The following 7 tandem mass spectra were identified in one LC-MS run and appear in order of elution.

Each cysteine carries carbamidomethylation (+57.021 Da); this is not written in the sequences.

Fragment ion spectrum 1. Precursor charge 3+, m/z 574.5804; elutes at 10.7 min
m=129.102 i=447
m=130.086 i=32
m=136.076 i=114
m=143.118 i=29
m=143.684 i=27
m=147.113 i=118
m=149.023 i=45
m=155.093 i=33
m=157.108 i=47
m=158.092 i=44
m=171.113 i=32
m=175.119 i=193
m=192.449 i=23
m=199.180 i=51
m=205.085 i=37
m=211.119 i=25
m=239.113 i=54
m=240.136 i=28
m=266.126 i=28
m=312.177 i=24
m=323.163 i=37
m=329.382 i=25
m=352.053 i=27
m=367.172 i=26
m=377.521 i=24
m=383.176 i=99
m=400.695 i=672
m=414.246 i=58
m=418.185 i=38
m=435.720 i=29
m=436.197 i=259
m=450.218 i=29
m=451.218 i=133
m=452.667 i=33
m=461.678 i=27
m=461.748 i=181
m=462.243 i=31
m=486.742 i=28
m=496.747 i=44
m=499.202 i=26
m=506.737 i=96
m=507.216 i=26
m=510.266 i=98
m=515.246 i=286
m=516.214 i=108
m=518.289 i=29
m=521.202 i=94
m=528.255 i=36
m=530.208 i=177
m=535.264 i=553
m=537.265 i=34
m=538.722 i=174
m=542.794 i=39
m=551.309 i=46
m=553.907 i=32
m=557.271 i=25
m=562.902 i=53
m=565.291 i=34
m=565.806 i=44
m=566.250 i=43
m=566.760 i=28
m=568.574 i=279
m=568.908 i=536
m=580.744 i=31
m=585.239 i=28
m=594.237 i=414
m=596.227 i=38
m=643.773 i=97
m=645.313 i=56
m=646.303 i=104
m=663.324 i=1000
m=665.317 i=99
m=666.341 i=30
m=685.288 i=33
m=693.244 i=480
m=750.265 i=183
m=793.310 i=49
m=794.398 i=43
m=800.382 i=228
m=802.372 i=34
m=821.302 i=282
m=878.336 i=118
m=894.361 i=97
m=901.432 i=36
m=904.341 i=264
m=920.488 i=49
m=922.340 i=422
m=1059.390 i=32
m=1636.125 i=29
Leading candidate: RCTCN[Deamidated]GATHQVTCR
Certainty: 0.99
Competing matches: -
Modifications: deamidation on N5 | Formula: C64H108N26O24S3 | Calculated mass: 1720.7192 Da | Stretches of unproven order: R1-T3, C4-N5, T12-C13
Fragment annotation: 157.11 y1-H2O, 158.09 y1-NH3, 175.12 y1, 211.12 internal TH-CO, 239.11 internal TH, 266.13 internal HQ, 323.16 y5-H2O++, 367.17 internal THQ, 400.70 y6++, 418.19 b3, 436.20 y3, 451.22 y7++, 461.68 b8++, 486.74 y8++, 506.74 y9-NH3++, 515.25 y9++, 521.20 b9-H2O++, 530.21 b9++, 535.26 y4, 568.57 precursor-H2O+++, 568.91 precursor-NH3+++, 594.24 b10++, 643.77 b11++, 645.31 y5-H2O, 646.30 y5-NH3, 663.32 y5, 685.29 b12-H2O++, 693.24 b5, 750.27 b6, 793.31 a7, 800.38 y6, 821.30 b7, 901.43 y7, 904.34 b8-H2O

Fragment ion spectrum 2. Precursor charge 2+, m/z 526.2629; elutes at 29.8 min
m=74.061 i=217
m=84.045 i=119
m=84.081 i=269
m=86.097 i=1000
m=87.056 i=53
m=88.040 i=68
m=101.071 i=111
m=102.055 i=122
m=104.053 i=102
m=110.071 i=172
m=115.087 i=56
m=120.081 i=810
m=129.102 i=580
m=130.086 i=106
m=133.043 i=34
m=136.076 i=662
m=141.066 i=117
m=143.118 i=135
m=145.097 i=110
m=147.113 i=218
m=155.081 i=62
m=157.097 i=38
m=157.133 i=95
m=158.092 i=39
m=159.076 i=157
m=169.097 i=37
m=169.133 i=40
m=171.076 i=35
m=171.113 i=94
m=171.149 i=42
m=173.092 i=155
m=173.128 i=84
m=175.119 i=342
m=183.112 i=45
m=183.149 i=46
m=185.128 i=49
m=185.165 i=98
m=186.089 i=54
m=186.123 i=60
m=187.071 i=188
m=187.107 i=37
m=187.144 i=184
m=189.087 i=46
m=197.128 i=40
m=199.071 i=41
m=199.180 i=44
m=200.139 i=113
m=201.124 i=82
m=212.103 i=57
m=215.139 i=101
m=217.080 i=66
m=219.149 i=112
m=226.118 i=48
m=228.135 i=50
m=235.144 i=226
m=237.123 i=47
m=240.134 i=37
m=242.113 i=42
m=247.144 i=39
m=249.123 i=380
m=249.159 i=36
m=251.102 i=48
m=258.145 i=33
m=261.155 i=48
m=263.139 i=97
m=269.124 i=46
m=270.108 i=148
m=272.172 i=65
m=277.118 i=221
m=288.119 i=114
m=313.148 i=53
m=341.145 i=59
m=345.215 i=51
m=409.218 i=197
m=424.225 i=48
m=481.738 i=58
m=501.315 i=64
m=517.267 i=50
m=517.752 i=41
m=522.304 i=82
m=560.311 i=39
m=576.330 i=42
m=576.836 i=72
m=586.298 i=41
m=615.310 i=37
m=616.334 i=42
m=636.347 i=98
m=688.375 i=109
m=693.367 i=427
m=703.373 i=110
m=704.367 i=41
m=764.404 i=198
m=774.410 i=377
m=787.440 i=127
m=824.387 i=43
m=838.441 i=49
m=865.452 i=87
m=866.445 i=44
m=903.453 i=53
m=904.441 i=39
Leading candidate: FEASDNIVR at M+1
Certainty: 0.85
Competing matches: -
Modifications: none | Formula: C45H71N13O16 | Calculated mass: 1049.5142 Da | Stretches of unproven order: S4-D5, N6-V8
Fragment annotation: 84.05 E-H2O immonium, 86.10 L/I immonium, 87.06 N immonium, 88.04 D immonium, 102.06 E immonium, 120.08 F immonium, 158.09 y1-NH3, 175.12 y1, 249.12 a2, 270.11 internal EAS-H2O, 277.12 b2, 288.12 internal EAS, 501.32 y4, 703.37 y6, 774.41 y7, 903.45 y8

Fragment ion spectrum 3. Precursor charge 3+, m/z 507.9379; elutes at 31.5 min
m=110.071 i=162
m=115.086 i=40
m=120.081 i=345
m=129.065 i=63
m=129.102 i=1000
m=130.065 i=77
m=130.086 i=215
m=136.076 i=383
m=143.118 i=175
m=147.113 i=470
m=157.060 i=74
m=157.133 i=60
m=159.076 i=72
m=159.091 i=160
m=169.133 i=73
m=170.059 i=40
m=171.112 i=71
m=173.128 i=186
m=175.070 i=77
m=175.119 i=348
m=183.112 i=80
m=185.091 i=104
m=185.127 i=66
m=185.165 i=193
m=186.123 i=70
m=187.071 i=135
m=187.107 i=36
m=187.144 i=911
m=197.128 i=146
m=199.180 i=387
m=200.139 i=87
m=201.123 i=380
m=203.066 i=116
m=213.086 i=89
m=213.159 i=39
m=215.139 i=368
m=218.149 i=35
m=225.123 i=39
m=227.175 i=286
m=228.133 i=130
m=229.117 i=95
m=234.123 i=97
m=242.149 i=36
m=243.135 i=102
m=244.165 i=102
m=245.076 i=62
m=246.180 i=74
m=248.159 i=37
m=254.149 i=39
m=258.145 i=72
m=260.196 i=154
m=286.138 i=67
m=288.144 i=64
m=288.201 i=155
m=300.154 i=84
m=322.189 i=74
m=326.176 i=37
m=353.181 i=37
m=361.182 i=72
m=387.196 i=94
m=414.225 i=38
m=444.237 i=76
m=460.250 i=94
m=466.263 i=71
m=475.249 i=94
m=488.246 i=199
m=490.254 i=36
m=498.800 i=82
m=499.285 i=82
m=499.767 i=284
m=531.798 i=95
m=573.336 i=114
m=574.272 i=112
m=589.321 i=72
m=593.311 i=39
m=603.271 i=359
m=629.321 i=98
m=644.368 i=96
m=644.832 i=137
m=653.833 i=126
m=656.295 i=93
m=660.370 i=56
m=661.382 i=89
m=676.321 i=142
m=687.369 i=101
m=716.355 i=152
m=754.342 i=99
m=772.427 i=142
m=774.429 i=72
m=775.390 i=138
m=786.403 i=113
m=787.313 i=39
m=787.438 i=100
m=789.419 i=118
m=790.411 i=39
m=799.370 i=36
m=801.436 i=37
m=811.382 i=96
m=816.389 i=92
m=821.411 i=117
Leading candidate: TIEDLKENGQFVK at M+1
Certainty: 0.99
Competing matches: -
Modifications: none | Formula: C67H109N17O23 | Calculated mass: 1519.7882 Da | Stretches of unproven order: T1-I2, E3-D4, L5-K6, E7-Q10
Fragment annotation: 120.08 F immonium, 129.10 y1-H2O, 130.09 y1-NH3, 147.11 y1, 187.14 a2, 197.13 y3++, 215.14 b2, 246.18 y2, 531.80 y9++, 644.83 y11-H2O++, 653.83 y11++, 821.41 y7

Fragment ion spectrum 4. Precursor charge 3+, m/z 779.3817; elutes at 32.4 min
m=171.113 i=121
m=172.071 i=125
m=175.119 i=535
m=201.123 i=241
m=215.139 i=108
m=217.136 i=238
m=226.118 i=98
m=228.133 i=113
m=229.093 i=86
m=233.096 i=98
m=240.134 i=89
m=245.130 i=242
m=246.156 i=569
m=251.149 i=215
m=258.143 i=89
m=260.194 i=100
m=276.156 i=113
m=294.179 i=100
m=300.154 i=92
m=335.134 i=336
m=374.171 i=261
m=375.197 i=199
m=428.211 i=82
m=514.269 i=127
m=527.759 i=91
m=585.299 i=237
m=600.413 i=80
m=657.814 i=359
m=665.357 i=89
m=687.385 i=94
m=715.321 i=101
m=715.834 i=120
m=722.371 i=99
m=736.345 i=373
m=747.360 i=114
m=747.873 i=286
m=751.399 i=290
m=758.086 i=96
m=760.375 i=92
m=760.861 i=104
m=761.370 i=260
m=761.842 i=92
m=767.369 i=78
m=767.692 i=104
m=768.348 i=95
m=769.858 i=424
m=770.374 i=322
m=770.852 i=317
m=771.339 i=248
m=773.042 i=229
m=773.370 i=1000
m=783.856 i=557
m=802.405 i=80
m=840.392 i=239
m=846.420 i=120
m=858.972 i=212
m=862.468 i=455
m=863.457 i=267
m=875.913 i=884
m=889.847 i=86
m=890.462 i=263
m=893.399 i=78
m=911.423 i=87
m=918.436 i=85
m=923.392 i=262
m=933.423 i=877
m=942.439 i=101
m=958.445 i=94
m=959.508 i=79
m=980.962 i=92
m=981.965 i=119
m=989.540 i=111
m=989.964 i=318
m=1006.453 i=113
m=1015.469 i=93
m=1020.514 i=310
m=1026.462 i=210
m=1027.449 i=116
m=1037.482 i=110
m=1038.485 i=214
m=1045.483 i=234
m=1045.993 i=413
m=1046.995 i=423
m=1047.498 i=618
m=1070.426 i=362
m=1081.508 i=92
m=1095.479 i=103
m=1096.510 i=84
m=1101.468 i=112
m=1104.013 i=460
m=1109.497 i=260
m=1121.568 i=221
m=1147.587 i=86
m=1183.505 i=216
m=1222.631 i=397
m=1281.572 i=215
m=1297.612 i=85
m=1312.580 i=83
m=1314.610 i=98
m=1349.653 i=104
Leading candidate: KNNLDAIHDTVHEMARDEAR at M+1
Certainty: 0.99
Competing matches: -
Modifications: none | Formula: C95H155N33O34S | Calculated mass: 2334.1135 Da | Stretches of unproven order: T10-D17
Fragment annotation: 175.12 y1, 226.12 b2-NH3, 246.16 y2, 300.15 internal LDA, 375.20 y3, 585.30 b5, 657.81 y11++, 715.32 y12++, 736.35 y19+++, 751.40 b7-H2O, 773.04 precursor-H2O+++, 773.37 precursor-NH3+++, 783.86 y13++, 840.39 y14++, 875.91 y15++, 933.42 y16++, 980.96 b17++, 989.96 y17++, 1038.49 y18-NH3++, 1045.48 b18++, 1045.99 b18++ isotope, 1047.00 y18++, 1047.50 y18++ isotope, 1095.48 y19-NH3++, 1096.51 y9-H2O, 1104.01 y19++, 1297.61 y11-NH3, 1314.61 y11

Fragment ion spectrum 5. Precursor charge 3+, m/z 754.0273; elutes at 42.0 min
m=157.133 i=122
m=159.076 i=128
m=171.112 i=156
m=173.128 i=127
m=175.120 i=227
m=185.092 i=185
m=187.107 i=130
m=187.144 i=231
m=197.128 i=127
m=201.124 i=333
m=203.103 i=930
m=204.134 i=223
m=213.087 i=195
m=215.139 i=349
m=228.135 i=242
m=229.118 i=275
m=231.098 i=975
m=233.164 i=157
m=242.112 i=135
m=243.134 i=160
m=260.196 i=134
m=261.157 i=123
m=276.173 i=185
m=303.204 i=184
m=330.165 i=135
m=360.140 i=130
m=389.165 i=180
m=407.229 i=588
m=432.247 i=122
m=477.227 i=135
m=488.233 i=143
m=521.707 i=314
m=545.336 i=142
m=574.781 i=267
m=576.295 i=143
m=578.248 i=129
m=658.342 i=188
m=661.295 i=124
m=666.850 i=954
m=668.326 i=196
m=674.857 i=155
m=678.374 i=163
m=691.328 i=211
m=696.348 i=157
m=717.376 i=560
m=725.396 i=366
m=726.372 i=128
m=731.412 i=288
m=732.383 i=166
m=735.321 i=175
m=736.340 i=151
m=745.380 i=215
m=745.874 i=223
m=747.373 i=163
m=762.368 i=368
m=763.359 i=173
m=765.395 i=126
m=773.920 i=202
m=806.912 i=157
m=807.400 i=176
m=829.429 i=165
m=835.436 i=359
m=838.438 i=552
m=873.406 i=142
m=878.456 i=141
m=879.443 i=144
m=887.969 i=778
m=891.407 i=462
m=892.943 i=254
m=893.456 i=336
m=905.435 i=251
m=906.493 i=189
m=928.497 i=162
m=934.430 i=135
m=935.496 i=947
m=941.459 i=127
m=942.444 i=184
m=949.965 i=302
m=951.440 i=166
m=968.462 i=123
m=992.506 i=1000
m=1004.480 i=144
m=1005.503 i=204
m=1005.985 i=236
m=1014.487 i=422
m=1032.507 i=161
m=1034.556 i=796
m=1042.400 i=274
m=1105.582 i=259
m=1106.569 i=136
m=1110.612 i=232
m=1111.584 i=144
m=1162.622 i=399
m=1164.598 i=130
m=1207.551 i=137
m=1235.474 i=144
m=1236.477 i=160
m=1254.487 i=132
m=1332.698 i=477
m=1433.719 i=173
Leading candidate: TEENDGYTSVQVGFGEIREK at M+2
Certainty: 0.99
Competing matches: -
Modifications: none | Formula: C96H148N26O37 | Calculated mass: 2257.0499 Da | Stretches of unproven order: T1-E2, S9-V10, G15-E16, I17-K20
Fragment annotation: 203.10 a2, 213.09 b2-H2O, 231.10 b2, 360.14 b3, 545.34 y4, 674.86 y12++, 725.40 y13++, 731.41 y6, 806.91 y14++, 835.44 y15++, 878.46 y7, 892.94 y16++, 935.50 y8, 941.46 y17-NH3++, 949.97 y17++, 1005.99 y18-NH3++, 1014.49 y18++, 1034.56 y9, 1162.62 y10

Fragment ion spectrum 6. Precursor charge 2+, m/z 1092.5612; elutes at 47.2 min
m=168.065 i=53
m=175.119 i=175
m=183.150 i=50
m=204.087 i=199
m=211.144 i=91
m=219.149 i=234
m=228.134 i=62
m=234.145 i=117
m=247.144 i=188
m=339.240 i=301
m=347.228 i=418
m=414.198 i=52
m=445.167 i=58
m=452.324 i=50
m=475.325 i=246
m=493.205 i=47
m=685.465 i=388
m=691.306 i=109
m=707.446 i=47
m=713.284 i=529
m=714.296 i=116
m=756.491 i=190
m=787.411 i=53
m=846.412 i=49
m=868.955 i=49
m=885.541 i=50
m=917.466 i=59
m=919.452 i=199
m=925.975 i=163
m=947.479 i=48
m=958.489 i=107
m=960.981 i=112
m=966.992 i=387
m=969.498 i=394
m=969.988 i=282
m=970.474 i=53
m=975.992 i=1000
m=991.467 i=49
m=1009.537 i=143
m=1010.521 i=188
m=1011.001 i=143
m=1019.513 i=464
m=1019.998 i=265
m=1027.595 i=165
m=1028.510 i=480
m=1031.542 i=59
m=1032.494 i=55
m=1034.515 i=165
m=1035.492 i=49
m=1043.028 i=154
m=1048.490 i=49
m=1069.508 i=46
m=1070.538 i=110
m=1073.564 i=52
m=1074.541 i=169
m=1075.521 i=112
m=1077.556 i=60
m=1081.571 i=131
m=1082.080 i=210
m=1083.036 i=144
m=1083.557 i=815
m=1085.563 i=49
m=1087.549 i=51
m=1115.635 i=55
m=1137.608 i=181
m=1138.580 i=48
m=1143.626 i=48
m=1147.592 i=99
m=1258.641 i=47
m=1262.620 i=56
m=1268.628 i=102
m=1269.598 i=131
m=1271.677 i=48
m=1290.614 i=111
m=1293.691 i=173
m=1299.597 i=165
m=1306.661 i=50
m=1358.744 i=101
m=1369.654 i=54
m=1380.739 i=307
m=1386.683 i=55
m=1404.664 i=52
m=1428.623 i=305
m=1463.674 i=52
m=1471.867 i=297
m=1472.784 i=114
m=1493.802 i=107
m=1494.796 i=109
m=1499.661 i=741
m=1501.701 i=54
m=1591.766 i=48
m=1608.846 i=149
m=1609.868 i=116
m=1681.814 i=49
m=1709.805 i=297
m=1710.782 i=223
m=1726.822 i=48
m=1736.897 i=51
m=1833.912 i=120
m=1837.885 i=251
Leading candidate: VFSNGADLSGVTEEAPLKLSK with a sodium ion in place of a proton (+21.982 Da) (unlocalised)
Certainty: 0.90
Competing matches: -
Fragment annotation: 183.15 internal PL-CO, 211.14 internal PL, 219.15 a2, 234.15 y2, 247.14 b2, 339.24 internal PLK, 347.23 y3, 452.32 internal PLKL, 475.33 y4, 685.47 y6, 691.31 b7, 756.49 y7, 868.96 y17++, 885.54 y8, 917.47 y18-NH3++, 919.45 b18++, 925.98 y18++, 960.98 y19-NH3++, 966.99 b19-H2O++, 969.50 y19++, 975.99 b19++, 1010.52 b20-H2O++, 1011.00 b20-NH3++, 1019.51 b20++, 1034.52 y20-NH3++, 1043.03 y20++, 1083.56 precursor-H2O++, 1137.61 y10, 1293.69 y12, 1299.60 b13, 1380.74 y13, 1428.62 b14, 1493.80 y14, 1494.80 y14 isotope, 1499.66 b15, 1608.85 y15, 1681.81 a17, 1709.81 b17, 1736.90 y17, 1833.91 y18-NH3, 1837.89 b18

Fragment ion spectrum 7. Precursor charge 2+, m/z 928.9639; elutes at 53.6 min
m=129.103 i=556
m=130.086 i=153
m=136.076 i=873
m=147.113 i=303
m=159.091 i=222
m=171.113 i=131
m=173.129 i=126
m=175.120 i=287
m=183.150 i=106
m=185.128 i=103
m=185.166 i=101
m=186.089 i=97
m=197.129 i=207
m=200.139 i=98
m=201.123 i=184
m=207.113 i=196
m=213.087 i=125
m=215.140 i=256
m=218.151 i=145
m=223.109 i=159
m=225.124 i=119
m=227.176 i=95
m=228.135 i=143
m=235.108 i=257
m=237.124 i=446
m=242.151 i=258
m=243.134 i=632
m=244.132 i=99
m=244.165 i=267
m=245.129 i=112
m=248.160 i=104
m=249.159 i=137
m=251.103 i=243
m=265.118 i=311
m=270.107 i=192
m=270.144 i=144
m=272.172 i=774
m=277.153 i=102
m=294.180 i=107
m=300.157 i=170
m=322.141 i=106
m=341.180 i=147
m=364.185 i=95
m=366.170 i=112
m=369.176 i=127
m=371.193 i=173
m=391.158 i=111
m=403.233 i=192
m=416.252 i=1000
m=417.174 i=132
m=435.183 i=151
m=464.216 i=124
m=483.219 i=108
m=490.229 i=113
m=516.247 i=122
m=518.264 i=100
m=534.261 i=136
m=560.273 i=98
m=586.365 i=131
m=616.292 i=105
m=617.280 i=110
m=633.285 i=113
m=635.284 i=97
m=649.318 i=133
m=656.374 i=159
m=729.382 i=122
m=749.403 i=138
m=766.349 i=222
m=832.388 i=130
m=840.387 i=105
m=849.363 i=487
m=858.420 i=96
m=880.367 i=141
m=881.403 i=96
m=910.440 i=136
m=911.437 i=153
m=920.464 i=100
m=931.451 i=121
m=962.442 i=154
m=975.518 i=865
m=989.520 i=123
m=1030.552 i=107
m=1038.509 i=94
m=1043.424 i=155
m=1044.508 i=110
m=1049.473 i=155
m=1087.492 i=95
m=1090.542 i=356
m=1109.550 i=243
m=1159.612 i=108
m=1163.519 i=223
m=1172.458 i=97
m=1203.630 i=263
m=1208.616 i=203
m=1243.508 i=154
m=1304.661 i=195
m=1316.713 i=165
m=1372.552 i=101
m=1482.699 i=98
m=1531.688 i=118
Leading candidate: YASSMLLDPEYGIPATK at M+1
Certainty: 0.99
Competing matches: -
Modifications: none | Formula: C84H130N18O27S | Calculated mass: 1854.9074 Da | Stretches of unproven order: Y1-A2, S4-M5, P9-Y11, G12-I13, P14-A15
Fragment annotation: 129.10 y1-H2O, 130.09 y1-NH3, 136.08 Y immonium, 147.11 y1, 207.11 a2, 235.11 b2, 248.16 y2, 270.14 internal PAT, 322.14 b3, 391.16 b4-H2O, 416.25 y4, 560.27 internal PEYGI, 586.37 y6, 635.28 b6-H2O, 881.40 b8, 975.52 y9, 1090.54 y10, 1203.63 y11, 1316.71 y12

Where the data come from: The proteins had been digested by trypsin.